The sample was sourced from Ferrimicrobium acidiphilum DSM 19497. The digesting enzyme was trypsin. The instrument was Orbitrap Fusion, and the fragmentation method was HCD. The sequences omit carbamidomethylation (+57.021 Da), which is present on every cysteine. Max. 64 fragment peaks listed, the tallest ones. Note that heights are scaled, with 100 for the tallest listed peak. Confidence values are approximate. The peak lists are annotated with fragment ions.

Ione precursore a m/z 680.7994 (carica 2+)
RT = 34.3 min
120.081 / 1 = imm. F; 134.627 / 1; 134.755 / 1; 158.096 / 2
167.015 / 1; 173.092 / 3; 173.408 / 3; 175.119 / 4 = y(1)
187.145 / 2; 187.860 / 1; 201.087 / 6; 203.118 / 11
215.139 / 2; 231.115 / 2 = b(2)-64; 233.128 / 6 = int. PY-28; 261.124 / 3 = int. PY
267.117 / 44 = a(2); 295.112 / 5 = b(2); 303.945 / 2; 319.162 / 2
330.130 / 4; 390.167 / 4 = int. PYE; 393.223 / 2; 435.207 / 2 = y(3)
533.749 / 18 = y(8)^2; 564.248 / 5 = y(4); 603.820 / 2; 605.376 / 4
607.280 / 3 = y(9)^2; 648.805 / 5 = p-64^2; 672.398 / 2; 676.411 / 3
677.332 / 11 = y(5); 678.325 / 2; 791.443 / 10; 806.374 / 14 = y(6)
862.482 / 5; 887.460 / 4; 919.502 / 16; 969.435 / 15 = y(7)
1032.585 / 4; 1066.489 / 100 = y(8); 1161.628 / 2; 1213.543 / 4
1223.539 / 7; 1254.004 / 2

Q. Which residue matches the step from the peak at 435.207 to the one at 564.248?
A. That is a gap of 129.041, so it matches glutamate (E) (residue mass 129.043).

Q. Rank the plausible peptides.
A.
#1 M(ox)FPYELEMER | 99%
Probably mixed in: AEELGANAVIAFR [z=2] - 201.09: b(2) | 330.13: b(3) | 393.22: y(3) | 605.38: y(5) | 676.41: y(6)